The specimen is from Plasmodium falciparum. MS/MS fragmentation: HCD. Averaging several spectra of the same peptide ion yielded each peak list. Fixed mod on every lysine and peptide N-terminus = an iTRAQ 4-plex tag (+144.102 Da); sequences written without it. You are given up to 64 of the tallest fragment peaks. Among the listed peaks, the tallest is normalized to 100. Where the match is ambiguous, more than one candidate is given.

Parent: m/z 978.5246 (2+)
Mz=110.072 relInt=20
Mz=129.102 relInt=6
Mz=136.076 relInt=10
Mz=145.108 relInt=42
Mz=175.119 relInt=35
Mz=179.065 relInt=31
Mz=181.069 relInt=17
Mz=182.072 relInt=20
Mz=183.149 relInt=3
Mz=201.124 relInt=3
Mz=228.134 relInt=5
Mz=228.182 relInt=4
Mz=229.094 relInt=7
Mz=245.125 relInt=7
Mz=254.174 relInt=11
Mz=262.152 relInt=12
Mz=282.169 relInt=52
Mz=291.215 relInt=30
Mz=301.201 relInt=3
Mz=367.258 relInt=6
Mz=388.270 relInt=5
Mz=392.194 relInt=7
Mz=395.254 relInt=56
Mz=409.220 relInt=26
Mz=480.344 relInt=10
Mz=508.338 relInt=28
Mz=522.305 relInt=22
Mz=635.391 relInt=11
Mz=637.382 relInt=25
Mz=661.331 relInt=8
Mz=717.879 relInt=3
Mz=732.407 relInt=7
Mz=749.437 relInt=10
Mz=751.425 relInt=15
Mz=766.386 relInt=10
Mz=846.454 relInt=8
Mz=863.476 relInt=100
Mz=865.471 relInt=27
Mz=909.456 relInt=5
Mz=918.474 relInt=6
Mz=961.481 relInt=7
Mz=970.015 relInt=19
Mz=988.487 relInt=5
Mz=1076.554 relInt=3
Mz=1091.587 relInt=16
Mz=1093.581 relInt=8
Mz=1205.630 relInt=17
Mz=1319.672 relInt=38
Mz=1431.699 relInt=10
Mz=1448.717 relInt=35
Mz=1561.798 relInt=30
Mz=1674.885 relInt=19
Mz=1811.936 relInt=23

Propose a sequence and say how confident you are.
HLLENNIDNNIIFSR
Probability: 99%

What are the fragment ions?
y1 (175.12); y2 (262.15); y3 (409.22); y4 (522.31); y5 (635.39); y6 (749.44); y7 (863.48); y9 (1091.59); y10 (1205.63); y11 (1319.67); y12 (1448.72); y13 (1561.80); y14 (1674.89); b1 (282.17); b2 (395.25); b3 (508.34); b4 (637.38); b5 (751.43); b6 (865.47); b8 (1093.58); b10++ (661.33); b11++ (717.88); y2-NH3 (245.13); y3-NH3 (392.19); y6-NH3 (732.41); y7-NH3 (846.45); y8-NH3 (961.48); y12-NH3 (1431.70); b8-NH3 (1076.55); a1 (254.17); a2 (367.26); a3 (480.34); precursor-NH3++ (970.02); int NI (228.13); int NN (229.09); Imm-H (110.07); whole tag (145.11)

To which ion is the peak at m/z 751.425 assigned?
The m/z 751.425 peak is b5, meaning the first 5 residues (HLLEN), charge 1+.